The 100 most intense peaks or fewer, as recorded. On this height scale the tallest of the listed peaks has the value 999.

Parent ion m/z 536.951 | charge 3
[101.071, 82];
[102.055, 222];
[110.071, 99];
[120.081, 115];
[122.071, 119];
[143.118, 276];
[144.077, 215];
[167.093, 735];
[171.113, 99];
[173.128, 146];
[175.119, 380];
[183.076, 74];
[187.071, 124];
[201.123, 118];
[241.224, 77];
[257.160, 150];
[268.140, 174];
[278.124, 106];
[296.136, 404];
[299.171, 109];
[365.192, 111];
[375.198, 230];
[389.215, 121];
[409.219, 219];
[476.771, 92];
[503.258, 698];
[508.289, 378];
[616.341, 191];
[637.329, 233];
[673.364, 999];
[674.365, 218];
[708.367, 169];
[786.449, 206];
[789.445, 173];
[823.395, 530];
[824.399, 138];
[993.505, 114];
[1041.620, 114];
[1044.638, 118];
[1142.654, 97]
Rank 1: H[+57.0215]TLVEADIGIQAER (prob. 0.40) or [+57.0215]-HTLVEADIGIQAER (prob. 0.35) or anything else (prob. 0.25)
Neutral mass: 1607.831 Da
Explained peaks (top candidate): 101.07 -> imm. Q, 102.06 -> imm. E, 110.07 -> imm. H, 143.12 -> internal IG-CO, 167.09 -> a1, 171.11 -> internal IG, 175.12 -> y1, 187.07 -> internal AD, 268.14 -> a2, 278.12 -> b2-H2O, 296.14 -> b2, 299.17 -> internal GIQ, 375.20 -> y3, 409.22 -> b3, 503.26 -> y4, 508.29 -> b4, 616.34 -> y5, 637.33 -> b5, 673.36 -> y6, 674.37 -> y6+i, 708.37 -> b6, 786.45 -> y7, 823.40 -> b7, 824.40 -> b7+i, 993.51 -> b9

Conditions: This one is from Homo sapiens. Sample conditions: strain: Ishikawa; material: cells; treatment: anti-HA immunoprecipitation. Digestion of the proteins employed trypsin. The spectra come from LTQ Orbitrap Elite, and fragmentation was by HCD.